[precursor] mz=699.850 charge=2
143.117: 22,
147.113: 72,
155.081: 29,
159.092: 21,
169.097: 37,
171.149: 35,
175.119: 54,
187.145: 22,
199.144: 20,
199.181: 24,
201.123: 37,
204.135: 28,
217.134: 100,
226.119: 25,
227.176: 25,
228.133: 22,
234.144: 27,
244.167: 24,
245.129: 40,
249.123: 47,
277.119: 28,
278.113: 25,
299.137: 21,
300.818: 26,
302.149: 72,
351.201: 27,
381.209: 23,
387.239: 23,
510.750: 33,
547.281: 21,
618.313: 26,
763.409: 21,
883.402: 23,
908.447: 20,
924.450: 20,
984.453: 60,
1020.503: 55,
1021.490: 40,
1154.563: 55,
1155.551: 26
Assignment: PFGITSNSDVFSK
Reliability: 0.99
Modified residues: none | Matched intensity: 35% | Cleavages seen: 7 of 12 | Measured neutral mass: 1397.685 Da
Assignments:
147.113 → y1
217.134 → a2
234.144 → y2
245.129 → b2
302.149 → b3
381.209 → y3
883.402 → y8
984.453 → y9
1154.563 → y11

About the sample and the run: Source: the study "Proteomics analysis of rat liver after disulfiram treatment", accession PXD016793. Biological source: Rattus norvegicus. Sample conditions: strain: Sprague-Dawley; material: liver; treatment: disulfiram; dose: 100 mg/kg body weight; medium: standard diet; time: 12 weeks. Proteolysis: trypsin. Fragmentation: HCD; instrument: Q Exactive.